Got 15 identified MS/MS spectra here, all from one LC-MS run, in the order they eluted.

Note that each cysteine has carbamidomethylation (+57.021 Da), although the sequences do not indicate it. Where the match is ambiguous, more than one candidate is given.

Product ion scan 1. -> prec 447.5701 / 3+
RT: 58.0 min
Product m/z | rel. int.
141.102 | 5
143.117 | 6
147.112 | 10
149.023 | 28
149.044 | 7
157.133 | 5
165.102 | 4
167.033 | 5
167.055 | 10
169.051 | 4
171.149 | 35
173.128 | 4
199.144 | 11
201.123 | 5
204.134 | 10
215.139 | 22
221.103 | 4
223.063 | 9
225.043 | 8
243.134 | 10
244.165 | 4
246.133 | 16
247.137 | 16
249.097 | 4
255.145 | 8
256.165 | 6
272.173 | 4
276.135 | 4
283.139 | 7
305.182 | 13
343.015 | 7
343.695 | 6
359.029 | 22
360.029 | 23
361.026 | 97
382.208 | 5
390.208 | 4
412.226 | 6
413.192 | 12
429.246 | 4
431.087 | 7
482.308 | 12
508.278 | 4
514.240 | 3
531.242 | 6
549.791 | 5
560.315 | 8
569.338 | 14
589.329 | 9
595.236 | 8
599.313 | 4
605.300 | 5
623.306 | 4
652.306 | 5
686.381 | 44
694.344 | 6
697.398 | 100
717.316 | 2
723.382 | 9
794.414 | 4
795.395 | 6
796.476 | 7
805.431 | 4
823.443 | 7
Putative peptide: LEFQHPGGAVTGK, high
Monoisotopic mass: 1339.6884 Da
Neutral mass: 1339.688 Da
What each peak is:
| m/z | ion |
|---|---|
| 147.112 | y1 |
| 204.134 | y2 |
| 305.182 | y3 |
| 589.329 | y7 |
| 686.381 | y8 |
| 343.695 | y8^2 |
| 823.443 | y9 |
| 412.226 | y9^2 |
| 549.791 | y11^2 |
| 243.134 | b2 |
| 805.431 | y9-18 |
| 605.300 | y12-18^2 |
| 215.139 | a2 |
| 283.139 | int(PGGA) |
| 382.208 | int(PGGAV) |
| 413.192 | int(FQH) |

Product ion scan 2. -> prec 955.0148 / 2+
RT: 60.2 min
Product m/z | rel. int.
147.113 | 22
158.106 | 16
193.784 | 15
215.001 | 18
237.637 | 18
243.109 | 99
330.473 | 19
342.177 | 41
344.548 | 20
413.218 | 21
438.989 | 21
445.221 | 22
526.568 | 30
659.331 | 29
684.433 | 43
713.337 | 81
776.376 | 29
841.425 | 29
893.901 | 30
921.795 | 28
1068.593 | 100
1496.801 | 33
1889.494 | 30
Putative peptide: NQVAHYKPESAPVVEIK, fairly high
Monoisotopic mass: 1908.0105 Da
Neutral mass: 1908.015 Da
What each peak is:
| m/z | ion |
|---|---|
| 147.113 | y1 |
| 684.433 | y6 |
| 1068.593 | y10 |
| 1496.801 | y13 |
| 243.109 | b2 |
| 342.177 | b3 |
| 413.218 | b4 |
| 713.337 | b6 |
| 841.425 | b7 |

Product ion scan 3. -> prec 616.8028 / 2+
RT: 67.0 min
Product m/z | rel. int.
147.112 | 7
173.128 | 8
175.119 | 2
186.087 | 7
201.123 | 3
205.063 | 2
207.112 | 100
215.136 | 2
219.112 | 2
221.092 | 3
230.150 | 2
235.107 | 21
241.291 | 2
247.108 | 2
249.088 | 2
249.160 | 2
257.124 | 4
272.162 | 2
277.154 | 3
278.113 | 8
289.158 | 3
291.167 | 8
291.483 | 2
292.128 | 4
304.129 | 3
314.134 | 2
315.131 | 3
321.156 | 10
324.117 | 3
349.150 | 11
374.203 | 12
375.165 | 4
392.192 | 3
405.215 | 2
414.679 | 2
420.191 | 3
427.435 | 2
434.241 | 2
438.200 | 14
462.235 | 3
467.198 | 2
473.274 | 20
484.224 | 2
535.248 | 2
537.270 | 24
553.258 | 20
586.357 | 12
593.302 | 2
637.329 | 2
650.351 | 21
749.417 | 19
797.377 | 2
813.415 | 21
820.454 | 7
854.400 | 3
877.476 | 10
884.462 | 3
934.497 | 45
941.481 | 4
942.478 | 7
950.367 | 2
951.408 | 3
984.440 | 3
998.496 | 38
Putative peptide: AYGGAYIVM(ox)GSK, high
Monoisotopic mass: 1231.5907 Da
Neutral mass: 1231.591 Da
What each peak is:
| m/z | ion |
|---|---|
| 147.112 | y1 |
| 291.167 | y3 |
| 438.200 | y4 |
| 537.270 | y5 |
| 650.351 | y6 |
| 813.415 | y7 |
| 884.462 | y8 |
| 941.481 | y9 |
| 998.496 | y10 |
| 235.107 | b2 |
| 292.128 | b3 |
| 349.150 | b4 |
| 420.191 | b5 |
| 374.203 | y4-64 |
| 473.274 | y5-64 |
| 586.357 | y6-64 |
| 749.417 | y7-64 |
| 820.454 | y8-64 |
| 877.476 | y9-64 |
| 462.235 | y9-18^2 |
| 934.497 | y10-64 |
| 207.112 | a2 |
| 321.156 | a4 |
| 392.192 | a5 |
| 186.087 | int(GGA) |
| 205.063 | int(M(ox)G) |
| 221.092 | int(YG) |
| 249.160 | int(YI-28) |
| 277.154 | int(YI) |
| 278.113 | int(YGG) |
| 405.215 | int(GAYI) |

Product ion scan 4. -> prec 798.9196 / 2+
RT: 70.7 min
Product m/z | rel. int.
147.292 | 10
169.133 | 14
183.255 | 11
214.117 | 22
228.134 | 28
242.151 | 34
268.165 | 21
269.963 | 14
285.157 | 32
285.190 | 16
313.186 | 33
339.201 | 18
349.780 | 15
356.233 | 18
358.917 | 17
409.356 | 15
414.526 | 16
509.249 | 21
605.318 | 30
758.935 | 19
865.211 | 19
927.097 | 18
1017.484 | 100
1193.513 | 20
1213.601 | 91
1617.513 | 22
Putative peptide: AAVAAPVPEADASSAAAK, fairly high
Monoisotopic mass: 1595.8155 Da
Neutral mass: 1595.825 Da
What each peak is:
| m/z | ion |
|---|---|
| 605.318 | y7 |
| 1017.484 | y11 |
| 509.249 | y11^2 |
| 1213.601 | y13 |
| 242.151 | b3 |
| 313.186 | b4 |
| 285.190 | a4 |
| 214.117 | int(AAA) |
| 268.165 | int(APV) |
| 339.201 | int(VAAP) |

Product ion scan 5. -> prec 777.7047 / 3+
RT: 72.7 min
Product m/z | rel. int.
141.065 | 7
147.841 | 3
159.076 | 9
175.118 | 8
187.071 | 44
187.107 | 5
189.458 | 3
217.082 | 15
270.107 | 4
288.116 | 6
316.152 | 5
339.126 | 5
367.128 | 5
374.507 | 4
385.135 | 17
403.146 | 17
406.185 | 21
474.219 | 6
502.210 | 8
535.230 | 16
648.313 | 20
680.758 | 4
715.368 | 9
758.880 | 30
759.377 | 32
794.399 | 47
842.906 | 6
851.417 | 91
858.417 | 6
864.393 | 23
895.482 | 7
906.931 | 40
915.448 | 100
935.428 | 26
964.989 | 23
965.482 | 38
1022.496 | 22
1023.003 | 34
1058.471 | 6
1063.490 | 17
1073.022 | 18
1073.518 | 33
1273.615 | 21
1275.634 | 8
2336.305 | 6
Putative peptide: GETDVQNASRPIQASEIEACR, high
Monoisotopic mass: 2330.0921 Da
Neutral mass: 2330.092 Da
What each peak is:
| m/z | ion |
|---|---|
| 175.118 | y1 |
| 406.185 | y3 |
| 535.230 | y4 |
| 648.313 | y5 |
| 864.393 | y7 |
| 935.428 | y8 |
| 1063.490 | y9 |
| 1273.615 | y11 |
| 715.368 | y12^2 |
| 758.880 | y13^2 |
| 794.399 | y14^2 |
| 851.417 | y15^2 |
| 915.448 | y16^2 |
| 964.989 | y17^2 |
| 1022.496 | y18^2 |
| 1073.022 | y19^2 |
| 187.071 | b2 |
| 288.116 | b3 |
| 403.146 | b4 |
| 502.210 | b5 |
| 1058.471 | b10 |
| 316.152 | y5-17^2 |
| 842.906 | y15-17^2 |
| 906.931 | y16-17^2 |
| 270.107 | b3-18 |
| 385.135 | b4-18 |
| 159.076 | a2 |
| 474.219 | a5 |
| 217.082 | int(TD) |
| 759.377 | y13^2+i |
| 965.482 | y17^2+i |
| 1023.003 | y18^2+i |
| 1073.518 | y19^2+i |

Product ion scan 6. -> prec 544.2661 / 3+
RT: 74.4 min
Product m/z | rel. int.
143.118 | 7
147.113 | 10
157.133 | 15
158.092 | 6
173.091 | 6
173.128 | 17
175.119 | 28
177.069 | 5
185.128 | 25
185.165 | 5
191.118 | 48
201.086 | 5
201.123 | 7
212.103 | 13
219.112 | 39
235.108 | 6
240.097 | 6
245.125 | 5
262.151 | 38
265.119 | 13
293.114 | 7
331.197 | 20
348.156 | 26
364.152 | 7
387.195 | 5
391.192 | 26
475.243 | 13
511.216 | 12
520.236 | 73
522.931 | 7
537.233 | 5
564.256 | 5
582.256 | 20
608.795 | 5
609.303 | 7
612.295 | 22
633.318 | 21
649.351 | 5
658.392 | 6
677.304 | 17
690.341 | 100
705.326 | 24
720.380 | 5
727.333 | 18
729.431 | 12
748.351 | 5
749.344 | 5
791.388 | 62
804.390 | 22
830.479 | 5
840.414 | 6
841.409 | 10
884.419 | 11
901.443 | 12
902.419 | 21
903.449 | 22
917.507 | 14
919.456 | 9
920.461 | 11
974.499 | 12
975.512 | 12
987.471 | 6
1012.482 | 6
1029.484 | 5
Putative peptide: M(ox)GPITQFIDHHYR, high
Monoisotopic mass: 1629.7722 Da
Neutral mass: 1629.776 Da
What each peak is:
| m/z | ion |
|---|---|
| 175.119 | y1 |
| 475.243 | y3 |
| 612.295 | y4 |
| 727.333 | y5 |
| 840.414 | y6 |
| 987.471 | y7 |
| 608.795 | y9^2 |
| 791.388 | b7 |
| 158.092 | y1-17 |
| 177.069 | a2 |
| 522.931 | parent-64^3 |

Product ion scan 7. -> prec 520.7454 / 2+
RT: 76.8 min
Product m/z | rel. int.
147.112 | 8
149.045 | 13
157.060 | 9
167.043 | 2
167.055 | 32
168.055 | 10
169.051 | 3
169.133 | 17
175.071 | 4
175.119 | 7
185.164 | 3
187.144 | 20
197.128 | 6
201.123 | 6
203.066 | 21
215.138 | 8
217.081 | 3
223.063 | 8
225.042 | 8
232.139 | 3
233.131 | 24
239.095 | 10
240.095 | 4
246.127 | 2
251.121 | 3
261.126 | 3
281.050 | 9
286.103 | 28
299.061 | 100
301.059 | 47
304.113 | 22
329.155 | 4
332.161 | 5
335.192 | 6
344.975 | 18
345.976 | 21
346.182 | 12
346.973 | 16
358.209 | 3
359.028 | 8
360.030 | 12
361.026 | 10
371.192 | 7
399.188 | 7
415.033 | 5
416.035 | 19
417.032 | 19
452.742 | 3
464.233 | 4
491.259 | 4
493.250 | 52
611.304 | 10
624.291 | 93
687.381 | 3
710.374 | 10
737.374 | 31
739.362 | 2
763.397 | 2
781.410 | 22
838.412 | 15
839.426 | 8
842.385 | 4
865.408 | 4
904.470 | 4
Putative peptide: SDTLMFNGR, high
Monoisotopic mass: 1039.4757 Da
Neutral mass: 1039.476 Da
What each peak is:
| m/z | ion |
|---|---|
| 175.119 | y1 |
| 232.139 | y2 |
| 346.182 | y3 |
| 493.250 | y4 |
| 624.291 | y5 |
| 737.374 | y6 |
| 203.066 | b2 |
| 304.113 | b3 |
| 329.155 | y3-17 |
| 286.103 | b3-18 |
| 399.188 | b4-18 |
| 175.071 | a2 |

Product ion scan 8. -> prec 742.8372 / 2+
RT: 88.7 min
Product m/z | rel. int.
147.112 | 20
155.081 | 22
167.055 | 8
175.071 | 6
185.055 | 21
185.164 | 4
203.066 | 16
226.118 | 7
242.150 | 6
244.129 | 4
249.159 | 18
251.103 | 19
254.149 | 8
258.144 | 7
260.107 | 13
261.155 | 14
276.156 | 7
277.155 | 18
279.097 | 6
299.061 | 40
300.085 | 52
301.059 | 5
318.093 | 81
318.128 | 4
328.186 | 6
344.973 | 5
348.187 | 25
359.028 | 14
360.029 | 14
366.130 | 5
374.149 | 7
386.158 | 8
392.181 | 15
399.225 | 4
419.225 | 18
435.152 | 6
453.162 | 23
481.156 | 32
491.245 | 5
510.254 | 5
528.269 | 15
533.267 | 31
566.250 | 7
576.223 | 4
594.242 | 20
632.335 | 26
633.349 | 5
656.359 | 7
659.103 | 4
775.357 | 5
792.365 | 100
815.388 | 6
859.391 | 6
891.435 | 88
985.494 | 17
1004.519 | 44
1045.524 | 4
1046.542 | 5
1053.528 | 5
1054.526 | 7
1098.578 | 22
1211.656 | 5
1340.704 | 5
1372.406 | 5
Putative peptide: DSDYLVCVNASNK, high
Monoisotopic mass: 1483.6613 Da
Neutral mass: 1483.660 Da
What each peak is:
| m/z | ion |
|---|---|
| 147.112 | y1 |
| 261.155 | y2 |
| 348.187 | y3 |
| 419.225 | y4 |
| 533.267 | y5 |
| 632.335 | y6 |
| 792.365 | y7 |
| 891.435 | y8 |
| 1004.519 | y9 |
| 203.066 | b2 |
| 318.093 | b3 |
| 481.156 | b4 |
| 594.242 | b5 |
| 244.129 | y2-17 |
| 185.055 | b2-18 |
| 300.085 | b3-18 |
| 175.071 | a2 |
| 453.162 | a4 |
| 249.159 | int(YL-28) |
| 251.103 | int(DY-28) |
| 260.107 | int(VC) |
| 277.155 | int(YL) |
| 279.097 | int(DY) |
| 366.130 | int(SDY) |
| 374.149 | int(CVN) |
| 392.181 | int(DYL) |

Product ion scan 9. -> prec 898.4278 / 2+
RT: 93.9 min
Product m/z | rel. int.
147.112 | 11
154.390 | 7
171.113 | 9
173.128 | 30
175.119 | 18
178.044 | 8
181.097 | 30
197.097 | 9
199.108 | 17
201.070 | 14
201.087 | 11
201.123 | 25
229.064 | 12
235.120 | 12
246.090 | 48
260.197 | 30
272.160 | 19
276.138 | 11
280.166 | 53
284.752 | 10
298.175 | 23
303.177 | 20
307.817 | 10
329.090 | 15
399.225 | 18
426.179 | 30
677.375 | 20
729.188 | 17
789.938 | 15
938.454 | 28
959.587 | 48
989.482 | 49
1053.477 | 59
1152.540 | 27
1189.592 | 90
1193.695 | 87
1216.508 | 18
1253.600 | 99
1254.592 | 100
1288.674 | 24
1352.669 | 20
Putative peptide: MNPTVTVDNM(ox)NFIQR, high
Monoisotopic mass: 1794.8393 Da
Neutral mass: 1794.841 Da
What each peak is:
| m/z | ion |
|---|---|
| 175.119 | y1 |
| 303.177 | y2 |
| 677.375 | y5 |
| 938.454 | y7 |
| 1053.477 | y8 |
| 1152.540 | y9 |
| 1253.600 | y10 |
| 1352.669 | y11 |
| 246.090 | b2 |
| 989.482 | y8-64 |
| 1189.592 | y10-64 |
| 229.064 | b2-17 |
| 426.179 | b4-18 |
| 1216.508 | b11-17 |
| 280.166 | int(PTV-18) |
| 298.175 | int(PTV) |
| 399.225 | int(PTVT) |

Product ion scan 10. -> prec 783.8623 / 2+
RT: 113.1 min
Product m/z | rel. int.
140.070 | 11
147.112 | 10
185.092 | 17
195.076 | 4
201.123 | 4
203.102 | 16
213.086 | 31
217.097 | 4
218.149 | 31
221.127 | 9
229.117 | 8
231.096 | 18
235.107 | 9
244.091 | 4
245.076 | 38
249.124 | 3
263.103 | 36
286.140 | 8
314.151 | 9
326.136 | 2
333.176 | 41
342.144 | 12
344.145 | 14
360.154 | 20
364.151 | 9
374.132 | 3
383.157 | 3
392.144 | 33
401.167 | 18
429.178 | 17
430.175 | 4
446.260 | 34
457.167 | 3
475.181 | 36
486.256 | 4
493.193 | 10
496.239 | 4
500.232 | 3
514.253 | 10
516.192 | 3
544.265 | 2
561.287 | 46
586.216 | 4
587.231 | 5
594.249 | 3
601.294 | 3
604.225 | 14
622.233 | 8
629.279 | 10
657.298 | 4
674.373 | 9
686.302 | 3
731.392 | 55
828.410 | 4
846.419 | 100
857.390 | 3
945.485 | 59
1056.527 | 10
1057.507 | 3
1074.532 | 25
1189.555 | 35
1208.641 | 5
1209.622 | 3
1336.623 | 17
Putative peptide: ETFDEVDGIDIDAK, high
Monoisotopic mass: 1565.7097 Da
Neutral mass: 1565.710 Da
What each peak is:
| m/z | ion |
|---|---|
| 147.112 | y1 |
| 218.149 | y2 |
| 333.176 | y3 |
| 446.260 | y4 |
| 561.287 | y5 |
| 674.373 | y6 |
| 731.392 | y7 |
| 846.419 | y8 |
| 945.485 | y9 |
| 1074.532 | y10 |
| 1189.555 | y11 |
| 1336.623 | y12 |
| 231.096 | b2 |
| 493.193 | b4 |
| 622.233 | b5 |
| 201.123 | y2-17 |
| 544.265 | y5-17 |
| 828.410 | y8-18 |
| 1056.527 | y10-18 |
| 1057.507 | y10-17 |
| 213.086 | b2-18 |
| 360.154 | b3-18 |
| 475.181 | b4-18 |
| 604.225 | b5-18 |
| 203.102 | a2 |
| 221.127 | int(TF-28) |
| 229.117 | int(EV) |
| 235.107 | int(FD-28) |
| 245.076 | int(DE) |
| 249.124 | int(TF) |
| 263.103 | int(FD) |
| 286.140 | int(DGI) |
| 326.136 | int(DEV-18) |
| 344.145 | int(DEV) |
| 364.151 | int(TFD) |
| 374.132 | int(FDE-18) |
| 392.144 | int(FDE) |
| 401.167 | int(EVDG) |

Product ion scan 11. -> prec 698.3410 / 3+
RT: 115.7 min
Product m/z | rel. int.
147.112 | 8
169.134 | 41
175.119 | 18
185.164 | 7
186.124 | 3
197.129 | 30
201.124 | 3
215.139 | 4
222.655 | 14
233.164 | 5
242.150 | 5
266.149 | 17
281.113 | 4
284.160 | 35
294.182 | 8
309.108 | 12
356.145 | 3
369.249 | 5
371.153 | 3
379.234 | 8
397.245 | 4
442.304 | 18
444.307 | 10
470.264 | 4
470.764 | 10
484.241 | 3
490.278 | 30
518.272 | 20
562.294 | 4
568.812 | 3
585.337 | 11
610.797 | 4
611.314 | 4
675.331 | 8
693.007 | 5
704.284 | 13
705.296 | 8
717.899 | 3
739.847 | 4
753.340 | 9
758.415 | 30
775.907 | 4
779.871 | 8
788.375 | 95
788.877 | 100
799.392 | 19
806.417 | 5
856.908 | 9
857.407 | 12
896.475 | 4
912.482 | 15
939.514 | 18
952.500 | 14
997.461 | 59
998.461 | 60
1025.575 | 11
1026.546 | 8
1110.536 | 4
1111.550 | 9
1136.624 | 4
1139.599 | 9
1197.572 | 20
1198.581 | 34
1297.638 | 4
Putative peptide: (pyro)-QVGLHPEEYSFYTDLRR, fairly high
Monoisotopic mass: 2092.0014 Da
Neutral mass: 2092.001 Da
What each peak is:
| m/z | ion |
|---|---|
| 175.119 | y1 |
| 444.307 | y3 |
| 222.655 | y3^2 |
| 610.797 | y9^2 |
| 675.331 | y10^2 |
| 739.847 | y11^2 |
| 788.375 | y12^2 |
| 856.908 | y13^2 |
| 518.272 | b5 |
| 806.417 | y6-17 |
| 952.500 | y7-18 |
| 779.871 | y12-17^2 |
| 490.278 | a5 |
| 356.145 | int(PEE) |
| 788.877 | y12^2+i |
| 857.407 | y13^2+i |

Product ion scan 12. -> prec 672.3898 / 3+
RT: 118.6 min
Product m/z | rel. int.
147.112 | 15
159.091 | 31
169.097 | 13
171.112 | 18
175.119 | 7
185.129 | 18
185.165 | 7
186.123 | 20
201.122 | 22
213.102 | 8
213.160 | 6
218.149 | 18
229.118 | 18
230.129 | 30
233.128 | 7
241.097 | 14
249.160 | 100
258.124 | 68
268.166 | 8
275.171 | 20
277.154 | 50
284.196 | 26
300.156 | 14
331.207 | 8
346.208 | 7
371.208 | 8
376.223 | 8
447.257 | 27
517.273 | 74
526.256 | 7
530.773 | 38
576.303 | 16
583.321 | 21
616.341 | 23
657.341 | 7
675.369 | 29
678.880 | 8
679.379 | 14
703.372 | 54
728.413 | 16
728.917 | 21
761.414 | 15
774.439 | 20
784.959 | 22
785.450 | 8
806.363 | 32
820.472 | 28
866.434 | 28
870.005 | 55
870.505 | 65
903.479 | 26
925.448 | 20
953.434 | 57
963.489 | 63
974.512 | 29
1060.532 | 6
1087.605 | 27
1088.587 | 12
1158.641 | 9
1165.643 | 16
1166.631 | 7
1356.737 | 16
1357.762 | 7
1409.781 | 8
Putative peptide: YIVALVTLDRPTVENLAK, fairly high
Monoisotopic mass: 2014.1463 Da
Neutral mass: 2014.148 Da
What each peak is:
| m/z | ion |
|---|---|
| 147.112 | y1 |
| 218.149 | y2 |
| 774.439 | y7 |
| 1356.737 | y12 |
| 678.880 | y12^2 |
| 728.413 | y13^2 |
| 784.959 | y14^2 |
| 820.472 | y15^2 |
| 870.005 | y16^2 |
| 277.154 | b2 |
| 376.223 | b3 |
| 447.257 | b4 |
| 201.122 | y2-17 |
| 249.160 | a2 |
| 284.196 | int(IVA) |
| 728.917 | y13^2+i |
| 870.505 | y16^2+i |

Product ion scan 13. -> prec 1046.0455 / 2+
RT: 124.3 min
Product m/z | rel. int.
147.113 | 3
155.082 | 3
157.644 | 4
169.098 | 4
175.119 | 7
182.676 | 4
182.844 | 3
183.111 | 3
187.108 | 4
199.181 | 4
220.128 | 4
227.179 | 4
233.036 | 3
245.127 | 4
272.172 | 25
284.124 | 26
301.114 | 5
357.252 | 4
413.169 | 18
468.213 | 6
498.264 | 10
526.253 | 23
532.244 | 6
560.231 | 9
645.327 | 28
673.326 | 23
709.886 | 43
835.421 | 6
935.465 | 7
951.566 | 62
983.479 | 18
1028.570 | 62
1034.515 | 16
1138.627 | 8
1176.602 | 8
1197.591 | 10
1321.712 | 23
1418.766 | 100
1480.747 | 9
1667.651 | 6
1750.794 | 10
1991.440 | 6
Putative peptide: FPGEELPPSADPALVAVEPR, fairly high
Monoisotopic mass: 2090.0684 Da
Neutral mass: 2090.076 Da
What each peak is:
| m/z | ion |
|---|---|
| 175.119 | y1 |
| 272.172 | y2 |
| 951.566 | y9 |
| 1321.712 | y13 |
| 1418.766 | y14 |
| 709.886 | y14^2 |
| 245.127 | b2 |
| 560.231 | b5 |
| 673.326 | b6 |
| 532.244 | a5 |
| 645.327 | a6 |
| 155.082 | int(PG) |
| 169.098 | int(PA) |
| 284.124 | int(PGE) |
| 413.169 | int(PGEE) |
| 468.213 | int(PPSAD) |
| 526.253 | int(PGEEL) |

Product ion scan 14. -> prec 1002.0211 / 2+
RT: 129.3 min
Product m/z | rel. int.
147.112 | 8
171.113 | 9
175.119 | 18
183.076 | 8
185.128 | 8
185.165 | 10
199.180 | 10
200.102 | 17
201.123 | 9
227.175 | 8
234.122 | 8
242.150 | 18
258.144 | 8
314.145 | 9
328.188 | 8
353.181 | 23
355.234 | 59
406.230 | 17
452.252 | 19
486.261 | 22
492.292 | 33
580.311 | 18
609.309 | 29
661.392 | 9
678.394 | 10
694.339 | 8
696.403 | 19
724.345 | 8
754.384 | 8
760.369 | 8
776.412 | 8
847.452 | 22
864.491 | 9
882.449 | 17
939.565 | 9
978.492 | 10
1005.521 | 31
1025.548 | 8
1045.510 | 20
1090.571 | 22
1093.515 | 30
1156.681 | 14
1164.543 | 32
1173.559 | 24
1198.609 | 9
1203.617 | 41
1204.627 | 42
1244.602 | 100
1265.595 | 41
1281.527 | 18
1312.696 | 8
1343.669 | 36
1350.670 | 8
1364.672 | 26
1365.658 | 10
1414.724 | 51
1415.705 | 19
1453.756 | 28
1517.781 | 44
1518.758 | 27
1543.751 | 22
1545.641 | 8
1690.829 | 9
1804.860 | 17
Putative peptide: LLQMPGSWSPLVSM(ox)AIEK, fairly high
Monoisotopic mass: 2002.0268 Da
Neutral mass: 2002.028 Da
What each peak is:
| m/z | ion |
|---|---|
| 147.112 | y1 |
| 694.339 | y6 |
| 1090.571 | y10 |
| 1517.781 | y14 |
| 227.175 | b2 |
| 355.234 | b3 |
| 1543.751 | b14 |
| 258.144 | y2-18 |
| 1453.756 | y14-64 |
| 199.180 | a2 |

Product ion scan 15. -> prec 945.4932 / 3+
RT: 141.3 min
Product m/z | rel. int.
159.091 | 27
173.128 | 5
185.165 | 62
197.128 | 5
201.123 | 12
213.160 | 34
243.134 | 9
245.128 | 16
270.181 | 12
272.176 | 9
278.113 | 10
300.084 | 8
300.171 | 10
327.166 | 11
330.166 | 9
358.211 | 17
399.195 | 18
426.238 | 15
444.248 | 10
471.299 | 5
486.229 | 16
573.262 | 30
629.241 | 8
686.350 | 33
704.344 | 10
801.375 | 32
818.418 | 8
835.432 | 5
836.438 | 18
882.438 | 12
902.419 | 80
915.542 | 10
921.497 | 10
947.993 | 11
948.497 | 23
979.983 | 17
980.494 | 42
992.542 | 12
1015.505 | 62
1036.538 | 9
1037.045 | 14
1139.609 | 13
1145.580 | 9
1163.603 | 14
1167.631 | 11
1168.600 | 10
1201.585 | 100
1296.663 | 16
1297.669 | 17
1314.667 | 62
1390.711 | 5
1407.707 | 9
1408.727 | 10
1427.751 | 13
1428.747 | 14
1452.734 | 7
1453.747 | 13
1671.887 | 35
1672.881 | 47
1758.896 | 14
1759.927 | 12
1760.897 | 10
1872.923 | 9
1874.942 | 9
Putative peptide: VIGSSIELYNSPFILWITDLSSHDK, high
Monoisotopic mass: 2833.4538 Da
Neutral mass: 2833.458 Da
What each peak is:
| m/z | ion |
|---|---|
| 399.195 | y3 |
| 486.229 | y4 |
| 573.262 | y5 |
| 686.350 | y6 |
| 801.375 | y7 |
| 902.419 | y8 |
| 1015.505 | y9 |
| 1201.585 | y10 |
| 1314.667 | y11 |
| 1427.751 | y12 |
| 1671.887 | y14 |
| 836.438 | y14^2 |
| 1758.896 | y15 |
| 213.160 | b2 |
| 270.181 | b3 |
| 444.248 | b5 |
| 1163.603 | b11 |
| 1407.707 | b13 |
| 1296.663 | y11-18 |
| 426.238 | b5-18 |
| 1145.580 | b11-18 |
| 185.165 | a2 |
| 173.128 | int(SI-28) |
| 201.123 | int(SI) |
| 243.134 | int(IE) |
| 245.128 | int(PF) |
| 272.176 | int(LW-28) |
| 278.113 | int(YN) |
| 300.171 | int(LW) |
| 330.166 | int(SIE) |
| 358.211 | int(PFI) |
| 471.299 | int(PFIL) |
| 159.091 | Imm-W |
| 1297.669 | y11-18+i |
| 1428.747 | y12+i |
| 1672.881 | y14+i |

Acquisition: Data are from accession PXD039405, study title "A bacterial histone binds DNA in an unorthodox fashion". Sample conditions: organism: Bdellovibrio bacteriovorus; material: cells; extract: whole cell extract; method: Q Exactive, HCD, 120 min gradient. Proteins were subjected to digestion with trypsin. Tandem mass spectra were obtained by HCD.